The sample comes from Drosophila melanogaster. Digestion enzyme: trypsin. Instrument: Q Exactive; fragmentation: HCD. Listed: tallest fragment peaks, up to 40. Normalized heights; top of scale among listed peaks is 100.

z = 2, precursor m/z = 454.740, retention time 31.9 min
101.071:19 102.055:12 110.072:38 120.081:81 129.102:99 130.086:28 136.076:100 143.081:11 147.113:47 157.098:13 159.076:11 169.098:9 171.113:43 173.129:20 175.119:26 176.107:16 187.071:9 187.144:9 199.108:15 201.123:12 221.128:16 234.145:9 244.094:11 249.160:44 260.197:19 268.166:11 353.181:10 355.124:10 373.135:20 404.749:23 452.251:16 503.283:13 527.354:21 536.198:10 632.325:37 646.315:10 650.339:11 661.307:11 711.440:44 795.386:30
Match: LYEDQIK
P(correct): 50%
Competing matches: LYEAGIDK (45%)
Another sequence also explains some of the peaks.
Matched peaks, assuming the first:
136.076	imm(Y)
129.102	y1-H2O
147.113	y1
249.160	a2
632.325	y5
795.386	y6
130.086	y1-NH3
373.135	EDQ internal
101.071	imm(Q)
260.197	y2
503.283	y4
102.055	imm(E)
355.124	EDQ-H2O internal
536.198	YEDQ internal